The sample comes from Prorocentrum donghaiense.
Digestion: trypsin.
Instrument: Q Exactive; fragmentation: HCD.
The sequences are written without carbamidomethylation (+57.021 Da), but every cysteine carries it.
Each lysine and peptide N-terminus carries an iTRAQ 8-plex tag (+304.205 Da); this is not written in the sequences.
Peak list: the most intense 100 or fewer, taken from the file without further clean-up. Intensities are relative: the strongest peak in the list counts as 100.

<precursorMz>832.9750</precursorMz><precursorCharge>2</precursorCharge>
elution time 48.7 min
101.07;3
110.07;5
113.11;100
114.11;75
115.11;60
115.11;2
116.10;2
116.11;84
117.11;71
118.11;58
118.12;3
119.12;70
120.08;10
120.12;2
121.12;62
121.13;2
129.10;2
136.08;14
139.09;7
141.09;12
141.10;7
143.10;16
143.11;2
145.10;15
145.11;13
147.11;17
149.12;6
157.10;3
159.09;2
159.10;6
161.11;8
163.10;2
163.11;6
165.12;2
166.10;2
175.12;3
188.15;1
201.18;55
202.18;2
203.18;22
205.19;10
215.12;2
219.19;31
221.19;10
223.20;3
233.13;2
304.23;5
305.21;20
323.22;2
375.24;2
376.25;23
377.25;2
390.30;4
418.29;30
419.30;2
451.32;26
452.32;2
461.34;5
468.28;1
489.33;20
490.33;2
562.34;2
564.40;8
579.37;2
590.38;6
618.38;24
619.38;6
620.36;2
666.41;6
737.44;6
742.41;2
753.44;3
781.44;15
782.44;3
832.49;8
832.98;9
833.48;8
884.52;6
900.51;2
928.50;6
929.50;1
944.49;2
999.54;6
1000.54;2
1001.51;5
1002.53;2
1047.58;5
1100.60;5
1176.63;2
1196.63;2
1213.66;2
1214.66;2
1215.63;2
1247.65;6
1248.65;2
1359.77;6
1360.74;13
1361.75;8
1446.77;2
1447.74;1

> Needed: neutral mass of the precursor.
From (m/z − 1.00728) × 2 we get 1663.935 Da.

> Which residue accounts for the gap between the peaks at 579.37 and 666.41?
Gap of 87.04 observed, consistent with residue mass 87.03 for serine (S).

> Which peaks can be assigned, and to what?
451.32 (y1+) | 579.37 (y2+) | 666.41 (y3+) | 737.44 (y4+) | 884.52 (y5+) | 1047.58 (y6+) | 1176.63 (y7+) | 1247.65 (y8+) | 418.29 (b1+) | 489.33 (b2+) | 618.38 (b3+) | 781.44 (b4+) | 928.50 (b5+) | 999.54 (b6+) | 1214.66 (b8+) | 562.34 (y2-NH3+) | 1196.63 (b8-H2O+) | 390.30 (a1+) | 461.34 (a2+) | 590.38 (a3+) | 753.44 (a4+) | 900.51 (a5+) | 832.98 (p++) | 101.07 (Q immonium) | 136.08 (Y immonium) | 305.21 (tag ion) | 113.11 (tag reporter) | 114.11 (tag reporter) | 115.11 (tag reporter) | 115.11 (tag reporter) | 116.10 (tag reporter) | 116.11 (tag reporter) | 117.11 (tag reporter) | 118.11 (tag reporter) | 118.12 (tag reporter) | 119.12 (tag reporter) | 120.12 (tag reporter) | 121.12 (tag reporter) | 419.30 (b1+ isotope) | 452.32 (y1+ isotope) | 490.33 (b2+ isotope) | 619.38 (b3+ isotope) | 782.44 (b4+ isotope) | 833.48 (p++ isotope) | 929.50 (b5+ isotope) | 1000.54 (b6+ isotope) | 1248.65 (y8+ isotope)

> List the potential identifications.
LAEYFASQK 99%